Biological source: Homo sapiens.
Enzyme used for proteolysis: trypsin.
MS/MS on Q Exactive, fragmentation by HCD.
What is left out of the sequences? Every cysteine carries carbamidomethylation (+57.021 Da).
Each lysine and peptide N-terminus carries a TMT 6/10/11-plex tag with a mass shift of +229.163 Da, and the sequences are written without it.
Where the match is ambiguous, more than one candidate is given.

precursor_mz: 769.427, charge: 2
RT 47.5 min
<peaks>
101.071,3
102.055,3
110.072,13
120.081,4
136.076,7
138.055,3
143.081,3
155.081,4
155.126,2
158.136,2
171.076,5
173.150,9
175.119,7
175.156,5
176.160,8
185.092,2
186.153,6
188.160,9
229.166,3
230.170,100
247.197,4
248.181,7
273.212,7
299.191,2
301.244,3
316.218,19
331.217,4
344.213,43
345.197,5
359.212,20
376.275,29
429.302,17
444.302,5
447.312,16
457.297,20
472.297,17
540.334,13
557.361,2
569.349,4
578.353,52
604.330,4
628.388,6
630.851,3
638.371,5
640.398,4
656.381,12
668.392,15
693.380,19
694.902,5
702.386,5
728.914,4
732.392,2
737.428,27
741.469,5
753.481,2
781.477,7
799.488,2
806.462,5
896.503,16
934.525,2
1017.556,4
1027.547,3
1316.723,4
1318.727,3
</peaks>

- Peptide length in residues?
  9 residues long.

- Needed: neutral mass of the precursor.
  (m/z − 1.00728) × 2 = 1536.839 Da.

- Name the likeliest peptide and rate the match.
  NLM[Oxidation]QLN[Deamidated]MAK
Chance of being right: 99%

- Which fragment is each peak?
  376.275 is y1; 447.312 is y2; 578.353 is y3; 693.380 is y4; 806.462 is y5; 934.525 is y6; 344.213 is b1; 457.297 is b2; 604.330 is b3; 732.392 is b4; 1017.556 is y7-64; 540.334 is b3-64; 668.392 is b4-64; 781.477 is b5-64; 896.503 is b6-64; 1027.547 is b7-64; 316.218 is a1; 429.302 is a2; 737.428 is parent-64(2+); 101.071 is imm. Q; 230.170 is cleaved tag

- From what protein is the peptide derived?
  Keratocan (KERA, O60938), residues 193 to 201.